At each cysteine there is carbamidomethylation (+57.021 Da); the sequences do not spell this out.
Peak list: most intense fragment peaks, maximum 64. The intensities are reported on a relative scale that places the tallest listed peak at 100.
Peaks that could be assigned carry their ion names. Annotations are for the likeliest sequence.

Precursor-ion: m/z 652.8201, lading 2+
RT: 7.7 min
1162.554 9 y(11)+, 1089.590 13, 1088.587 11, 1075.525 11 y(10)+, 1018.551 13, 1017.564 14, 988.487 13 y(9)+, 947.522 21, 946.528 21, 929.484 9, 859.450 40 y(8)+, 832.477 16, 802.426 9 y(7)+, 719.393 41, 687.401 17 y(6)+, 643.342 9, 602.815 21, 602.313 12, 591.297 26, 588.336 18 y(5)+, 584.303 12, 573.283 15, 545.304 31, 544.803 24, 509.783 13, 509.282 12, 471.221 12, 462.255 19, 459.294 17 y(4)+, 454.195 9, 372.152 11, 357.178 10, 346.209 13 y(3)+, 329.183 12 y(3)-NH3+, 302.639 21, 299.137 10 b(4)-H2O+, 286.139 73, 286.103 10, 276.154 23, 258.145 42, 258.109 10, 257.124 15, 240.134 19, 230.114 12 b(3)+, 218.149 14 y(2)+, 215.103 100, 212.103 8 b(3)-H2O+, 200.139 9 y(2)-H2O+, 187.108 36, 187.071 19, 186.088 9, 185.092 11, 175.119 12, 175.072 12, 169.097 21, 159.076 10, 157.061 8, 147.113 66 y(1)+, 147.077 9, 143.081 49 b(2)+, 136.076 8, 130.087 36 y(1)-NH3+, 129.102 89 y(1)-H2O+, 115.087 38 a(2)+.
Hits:
1) AASSEGDVELQAK - almost certain
Calculated mass: 1303.6256 Da
Precursor error: +0.1 ppm
Backbone bonds with an ion: 11 of 12
Precursor neutral mass: 1303.626 Da
Order not shown by the fragments: none

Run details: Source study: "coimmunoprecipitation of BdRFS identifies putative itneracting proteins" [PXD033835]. The biological material was derived from Brachypodium distachyon. Enzyme: trypsin. These are HCD spectra acquired on Q Exactive HF.